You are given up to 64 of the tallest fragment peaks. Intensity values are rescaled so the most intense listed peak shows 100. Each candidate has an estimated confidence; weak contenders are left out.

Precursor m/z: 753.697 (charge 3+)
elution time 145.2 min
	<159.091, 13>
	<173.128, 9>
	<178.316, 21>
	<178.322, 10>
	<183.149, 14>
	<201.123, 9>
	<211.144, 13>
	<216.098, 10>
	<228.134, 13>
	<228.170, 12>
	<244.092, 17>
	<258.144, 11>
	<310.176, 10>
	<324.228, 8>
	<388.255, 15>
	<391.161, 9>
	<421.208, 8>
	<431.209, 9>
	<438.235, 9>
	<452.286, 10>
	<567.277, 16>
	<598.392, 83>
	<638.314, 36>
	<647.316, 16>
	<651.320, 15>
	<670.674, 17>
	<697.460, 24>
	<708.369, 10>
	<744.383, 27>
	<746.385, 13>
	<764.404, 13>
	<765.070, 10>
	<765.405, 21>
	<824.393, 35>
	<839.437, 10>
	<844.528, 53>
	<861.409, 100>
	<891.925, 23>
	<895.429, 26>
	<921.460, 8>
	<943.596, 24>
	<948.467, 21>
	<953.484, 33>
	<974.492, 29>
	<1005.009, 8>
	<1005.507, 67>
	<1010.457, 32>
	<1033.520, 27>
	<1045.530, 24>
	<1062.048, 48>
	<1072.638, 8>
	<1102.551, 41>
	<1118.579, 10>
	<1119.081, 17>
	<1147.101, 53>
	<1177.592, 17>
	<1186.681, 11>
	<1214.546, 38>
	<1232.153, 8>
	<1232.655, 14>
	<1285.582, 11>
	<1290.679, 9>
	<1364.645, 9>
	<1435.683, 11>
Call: LRDDFVDLAGFDAWAEQYK (prob. 99%)
Mods: none
Theoretical neutral mass: 2258.0644 Da
Explained intensity: 36%
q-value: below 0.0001
Precursor neutral mass: 2258.069 Da
Annotated peaks:
- 310.176: y2 +YK
- 438.235: y3 +Q
- 567.277: y4 +E
- 638.314: y5 +A
- 824.393: y6 +W
- 895.429: y7 +A
- 1010.457: y8 +D
- 1214.546: y10 +GF
- 1285.582: y11 +A
- 647.316: b5
- 746.385: b6 +V
- 861.409: b7 +D
- 431.209: b7²⁺
- 974.492: b8 +L
- 1045.530: b9 +A
- 1102.551: b10 +G
- 1364.645: b12 +FD
- 1435.683: b13 +A
- 421.208: y3-NH3
- 391.161: int. AGFD
- 159.091: W immonium
Another precursor seems to contribute: VKPIYHSTYTGRPPDEPAILGVALNEVFVPILQK, 5+, precursor 753.22. Ions: b2 228.170, y3 388.255, y5 598.392, y6 697.460, y7 844.528, y8 943.596, y9 1072.638, y10 1186.681

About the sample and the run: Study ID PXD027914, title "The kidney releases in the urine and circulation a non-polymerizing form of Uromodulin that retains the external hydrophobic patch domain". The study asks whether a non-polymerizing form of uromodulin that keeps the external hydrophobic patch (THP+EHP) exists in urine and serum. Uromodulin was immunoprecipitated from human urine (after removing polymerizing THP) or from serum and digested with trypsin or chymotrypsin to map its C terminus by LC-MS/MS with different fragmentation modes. Sample details: organism: Homo sapiens; method: Orbitrap Fusion Lumos, trypsin digest, EThcD. Digestion protease: trypsin. Fragmentation was carried out by HCD.